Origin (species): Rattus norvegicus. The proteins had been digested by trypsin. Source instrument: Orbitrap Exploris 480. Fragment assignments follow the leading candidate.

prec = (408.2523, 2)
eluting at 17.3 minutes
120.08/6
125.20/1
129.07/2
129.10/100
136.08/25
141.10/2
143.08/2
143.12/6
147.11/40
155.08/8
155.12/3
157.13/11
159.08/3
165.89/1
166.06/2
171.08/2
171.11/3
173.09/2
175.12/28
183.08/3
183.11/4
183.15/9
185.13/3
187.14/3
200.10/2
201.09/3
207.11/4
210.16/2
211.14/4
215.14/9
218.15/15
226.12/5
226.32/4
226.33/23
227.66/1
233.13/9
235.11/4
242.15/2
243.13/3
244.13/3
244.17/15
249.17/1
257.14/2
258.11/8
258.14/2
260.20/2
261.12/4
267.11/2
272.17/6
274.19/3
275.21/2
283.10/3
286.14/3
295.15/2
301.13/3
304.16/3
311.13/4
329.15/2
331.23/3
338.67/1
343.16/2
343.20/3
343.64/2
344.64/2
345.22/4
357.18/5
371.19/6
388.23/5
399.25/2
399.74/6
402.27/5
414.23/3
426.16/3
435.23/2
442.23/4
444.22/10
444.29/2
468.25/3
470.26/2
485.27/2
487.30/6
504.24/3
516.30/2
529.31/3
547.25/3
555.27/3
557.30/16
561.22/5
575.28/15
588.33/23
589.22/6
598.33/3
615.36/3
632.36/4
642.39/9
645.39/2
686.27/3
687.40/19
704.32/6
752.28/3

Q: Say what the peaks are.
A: 147.11 [y1], 218.15 [y2], 331.23 [y3], 402.27 [y4], 588.33 [y6], 687.40 [y7], 414.23 [b4], 485.27 [b5], 129.10 [y1-H2O], 210.16 [b2-H2O], 211.14 [b2-NH3], 468.25 [b5-NH3], 399.25 [precursor-H2O++], 399.74 [precursor-NH3++]

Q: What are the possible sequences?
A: KVADALAK
Confidence: 0.99

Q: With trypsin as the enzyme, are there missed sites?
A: The sequence shows 1: after K1.

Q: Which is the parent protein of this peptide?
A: Hemoglobin subunit alpha-1/2 (Hba1, P01946), residues 62 to 69; number of other genes with the same peptide: 4.

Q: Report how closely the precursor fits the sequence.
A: The computed m/z is 408.2529; the error is therefore -1.5 ppm.

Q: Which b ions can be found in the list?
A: b4 and b5.